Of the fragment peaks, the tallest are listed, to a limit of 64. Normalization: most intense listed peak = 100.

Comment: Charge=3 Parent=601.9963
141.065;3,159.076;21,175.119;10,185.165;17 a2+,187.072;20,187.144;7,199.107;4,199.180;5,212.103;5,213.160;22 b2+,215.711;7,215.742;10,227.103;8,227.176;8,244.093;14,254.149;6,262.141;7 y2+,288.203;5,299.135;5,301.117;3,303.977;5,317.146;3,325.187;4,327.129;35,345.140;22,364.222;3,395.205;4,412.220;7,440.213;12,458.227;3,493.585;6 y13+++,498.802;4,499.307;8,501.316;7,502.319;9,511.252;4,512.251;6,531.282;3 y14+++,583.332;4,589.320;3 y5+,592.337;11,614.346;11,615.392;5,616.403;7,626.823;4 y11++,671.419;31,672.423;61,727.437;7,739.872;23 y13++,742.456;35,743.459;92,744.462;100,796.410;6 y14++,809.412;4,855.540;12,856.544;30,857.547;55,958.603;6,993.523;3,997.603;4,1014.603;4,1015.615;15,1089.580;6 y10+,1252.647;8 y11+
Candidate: VLLPEYGGTK(+58.01)VVLDDK
Confidence: less likely, 35%
Alternatives: none
Precursor neutral mass: 1802.967 Da

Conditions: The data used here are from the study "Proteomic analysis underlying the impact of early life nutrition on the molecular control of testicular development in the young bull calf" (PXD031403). Species sampled: Bos taurus. Sample details: material: testes parenchyma. For digestion, trypsin was used. Acquisition details: instrument Q Exactive, fragmentation HCD.